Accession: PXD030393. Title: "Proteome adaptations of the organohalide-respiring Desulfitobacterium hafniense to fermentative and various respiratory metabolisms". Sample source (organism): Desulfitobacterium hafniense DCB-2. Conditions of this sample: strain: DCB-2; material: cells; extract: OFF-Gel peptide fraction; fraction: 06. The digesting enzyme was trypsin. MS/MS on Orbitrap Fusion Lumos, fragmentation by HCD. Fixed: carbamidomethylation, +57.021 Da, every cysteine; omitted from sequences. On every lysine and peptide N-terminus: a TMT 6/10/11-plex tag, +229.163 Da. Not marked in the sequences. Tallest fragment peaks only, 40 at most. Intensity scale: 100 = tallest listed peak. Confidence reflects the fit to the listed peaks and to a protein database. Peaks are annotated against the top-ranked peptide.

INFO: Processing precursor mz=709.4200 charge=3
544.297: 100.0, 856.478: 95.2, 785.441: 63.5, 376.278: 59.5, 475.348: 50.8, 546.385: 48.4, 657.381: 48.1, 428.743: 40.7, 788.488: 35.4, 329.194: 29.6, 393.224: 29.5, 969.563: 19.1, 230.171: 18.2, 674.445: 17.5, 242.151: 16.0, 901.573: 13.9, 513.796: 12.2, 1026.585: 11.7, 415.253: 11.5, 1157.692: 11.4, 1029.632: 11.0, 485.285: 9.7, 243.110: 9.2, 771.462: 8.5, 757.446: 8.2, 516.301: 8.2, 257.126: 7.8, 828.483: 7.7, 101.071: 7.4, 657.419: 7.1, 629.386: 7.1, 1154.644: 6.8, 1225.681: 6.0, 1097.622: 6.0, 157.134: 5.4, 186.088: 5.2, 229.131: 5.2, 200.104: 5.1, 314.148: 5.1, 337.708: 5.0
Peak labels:
immonium Q	101.07
internal GAG	186.09
internal QA	200.10
whole tag	230.17
internal LQ	242.15
internal NQ	243.11
internal GAGA	257.13
internal NQA	314.15
y1	376.28
b3	415.25
y2	475.35
a4	516.30
b4	544.30
y3	546.39
a5	629.39
b5	657.38
y4-17	657.42
y4	674.45
a6	757.45
y5-17	771.46
b6	785.44
y5	788.49
a7	828.48
b7	856.48
y6	901.57
b8	969.56
b9	1026.59
y8	1029.63
b10	1097.62
b11	1154.64
y10	1157.69
b12	1225.68
Ranking:
1. GGAELQAIGAGALNQAVK (0.99)
Formula: C87[13C]8H162N24[15N]2O28; Mass error: +5.7 ppm; Matched intensity: 84%; Neutral mass: 2125.238 Da; Residues whose order the peaks leave open: G1-A3